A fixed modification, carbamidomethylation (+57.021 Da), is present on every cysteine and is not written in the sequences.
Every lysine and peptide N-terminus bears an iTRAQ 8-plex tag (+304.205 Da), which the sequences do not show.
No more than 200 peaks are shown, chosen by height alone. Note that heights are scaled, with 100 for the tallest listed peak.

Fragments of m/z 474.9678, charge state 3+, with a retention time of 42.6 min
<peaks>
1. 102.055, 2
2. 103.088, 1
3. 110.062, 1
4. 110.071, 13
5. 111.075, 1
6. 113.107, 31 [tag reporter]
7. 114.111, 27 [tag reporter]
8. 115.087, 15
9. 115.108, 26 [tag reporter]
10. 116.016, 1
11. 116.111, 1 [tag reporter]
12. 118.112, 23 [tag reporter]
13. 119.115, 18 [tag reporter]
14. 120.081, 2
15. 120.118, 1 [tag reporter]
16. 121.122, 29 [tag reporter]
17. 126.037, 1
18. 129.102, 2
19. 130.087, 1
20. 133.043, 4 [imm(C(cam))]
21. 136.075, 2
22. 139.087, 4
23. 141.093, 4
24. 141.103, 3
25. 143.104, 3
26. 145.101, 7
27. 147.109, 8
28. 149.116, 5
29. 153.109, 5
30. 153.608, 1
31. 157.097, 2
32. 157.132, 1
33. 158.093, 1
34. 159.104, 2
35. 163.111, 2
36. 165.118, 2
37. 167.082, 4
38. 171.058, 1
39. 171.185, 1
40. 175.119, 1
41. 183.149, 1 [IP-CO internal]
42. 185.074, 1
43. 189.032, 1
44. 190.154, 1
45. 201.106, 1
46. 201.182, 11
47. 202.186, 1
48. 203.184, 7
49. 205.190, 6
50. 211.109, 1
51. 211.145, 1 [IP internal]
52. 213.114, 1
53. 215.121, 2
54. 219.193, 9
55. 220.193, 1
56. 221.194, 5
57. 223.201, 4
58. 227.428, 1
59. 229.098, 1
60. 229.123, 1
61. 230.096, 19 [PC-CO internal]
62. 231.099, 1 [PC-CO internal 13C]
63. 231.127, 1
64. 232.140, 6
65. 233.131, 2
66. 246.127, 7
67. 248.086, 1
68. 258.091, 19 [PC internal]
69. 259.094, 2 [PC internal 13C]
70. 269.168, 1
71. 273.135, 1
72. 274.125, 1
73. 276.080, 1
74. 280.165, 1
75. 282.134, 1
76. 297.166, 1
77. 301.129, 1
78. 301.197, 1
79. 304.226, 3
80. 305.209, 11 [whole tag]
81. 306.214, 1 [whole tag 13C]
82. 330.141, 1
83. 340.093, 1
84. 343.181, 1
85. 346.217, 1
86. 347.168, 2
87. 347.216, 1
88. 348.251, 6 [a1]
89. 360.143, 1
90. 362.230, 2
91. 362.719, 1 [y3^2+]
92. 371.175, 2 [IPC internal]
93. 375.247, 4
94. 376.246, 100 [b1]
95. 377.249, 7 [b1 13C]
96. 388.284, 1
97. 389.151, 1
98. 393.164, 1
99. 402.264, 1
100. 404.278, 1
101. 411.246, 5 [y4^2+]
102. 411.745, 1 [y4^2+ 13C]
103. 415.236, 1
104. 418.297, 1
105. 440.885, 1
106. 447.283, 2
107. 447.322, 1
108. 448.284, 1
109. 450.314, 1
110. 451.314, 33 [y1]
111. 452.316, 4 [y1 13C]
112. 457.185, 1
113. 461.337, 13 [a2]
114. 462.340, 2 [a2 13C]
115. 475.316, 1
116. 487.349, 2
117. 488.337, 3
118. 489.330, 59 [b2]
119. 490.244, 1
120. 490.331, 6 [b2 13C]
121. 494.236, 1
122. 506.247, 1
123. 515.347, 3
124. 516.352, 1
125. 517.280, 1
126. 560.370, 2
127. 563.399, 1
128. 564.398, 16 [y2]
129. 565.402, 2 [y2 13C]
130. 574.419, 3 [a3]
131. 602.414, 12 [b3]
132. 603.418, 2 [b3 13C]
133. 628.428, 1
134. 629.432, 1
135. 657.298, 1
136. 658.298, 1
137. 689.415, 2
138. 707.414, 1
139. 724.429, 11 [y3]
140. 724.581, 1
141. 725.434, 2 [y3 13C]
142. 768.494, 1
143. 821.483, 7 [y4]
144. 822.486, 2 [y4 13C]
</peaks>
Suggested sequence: AIIPCIK
Certainty: possible, 50%
Other candidates: AILPCIK - possible, 50%
I/L variants: identical fragment masses.
Neutral mass: 1421.882 Da

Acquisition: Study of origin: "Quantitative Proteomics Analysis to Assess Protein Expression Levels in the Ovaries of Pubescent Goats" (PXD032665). The sample was taken from Capra hircus. Conditions of this sample: strain: Anhui white goat; material: ovary; itraq mix: prepubertal and pubertal ovaries. Proteolysis: trypsin. MS/MS acquired on Q Exactive HF.